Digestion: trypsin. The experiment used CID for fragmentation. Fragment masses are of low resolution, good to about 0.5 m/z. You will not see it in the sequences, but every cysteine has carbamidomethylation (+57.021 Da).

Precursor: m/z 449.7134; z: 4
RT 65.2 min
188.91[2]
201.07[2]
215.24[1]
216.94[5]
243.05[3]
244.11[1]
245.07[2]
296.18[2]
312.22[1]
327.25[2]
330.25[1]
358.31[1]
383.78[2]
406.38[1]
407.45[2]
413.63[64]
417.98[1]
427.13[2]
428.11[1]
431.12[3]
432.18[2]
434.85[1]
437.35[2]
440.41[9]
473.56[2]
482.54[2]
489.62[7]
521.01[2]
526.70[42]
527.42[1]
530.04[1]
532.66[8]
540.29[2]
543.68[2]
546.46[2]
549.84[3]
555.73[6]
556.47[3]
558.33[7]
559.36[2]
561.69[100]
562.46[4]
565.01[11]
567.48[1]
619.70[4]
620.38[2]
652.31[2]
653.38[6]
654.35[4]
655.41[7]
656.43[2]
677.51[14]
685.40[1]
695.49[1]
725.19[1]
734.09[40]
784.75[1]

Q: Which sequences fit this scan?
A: ISELDFKENECHFK 99%

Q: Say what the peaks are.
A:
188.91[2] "?"
201.07[2] "b(2)"
215.24[1] "?"
216.94[5] "?"
243.05[3] "?"
244.11[1] "?"
245.07[2] "?"
296.18[2] "?"
312.22[1] "?"
327.25[2] "?"
330.25[1] "?"
358.31[1] "?"
383.78[2] "?"
406.38[1] "?"
407.45[2] "?"
413.63[64] "y(9)+++"
417.98[1] "?"
427.13[2] "?"
428.11[1] "?"
431.12[3] "y(3)"
432.18[2] "?"
434.85[1] "?"
437.35[2] "?"
440.41[9] "?"
473.56[2] "?"
482.54[2] "?"
489.62[7] "?"
521.01[2] "?"
526.70[42] "?"
527.42[1] "?"
530.04[1] "?"
532.66[8] "?"
540.29[2] "b(5)-H2O"
543.68[2] "?"
546.46[2] "?"
549.84[3] "?"
555.73[6] "?"
556.47[3] "?"
558.33[7] "b(5)"
559.36[2] "b(5) 13C"
561.69[100] "y(13)+++"
562.46[4] "?"
565.01[11] "?"
567.48[1] "?"
619.70[4] "y(9)++"
620.38[2] "?"
652.31[2] "?"
653.38[6] "?"
654.35[4] "?"
655.41[7] "?"
656.43[2] "?"
677.51[14] "y(10)++"
685.40[1] "?"
695.49[1] "?"
725.19[1] "?"
734.09[40] "y(11)++"
784.75[1] "?"

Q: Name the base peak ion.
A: For m/z 561.69, the assignment is y(13)+++: the last 13 residues (SELDFKENECHFK), charge 3+.

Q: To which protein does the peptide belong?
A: tRNA pseudouridine synthase B (truB, A6QGH0), residues 155 to 168.

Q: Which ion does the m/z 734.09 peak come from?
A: The peak at m/z 734.09 belongs to y(11)++, i.e. the last 11 residues (LDFKENECHFK), charge 2+.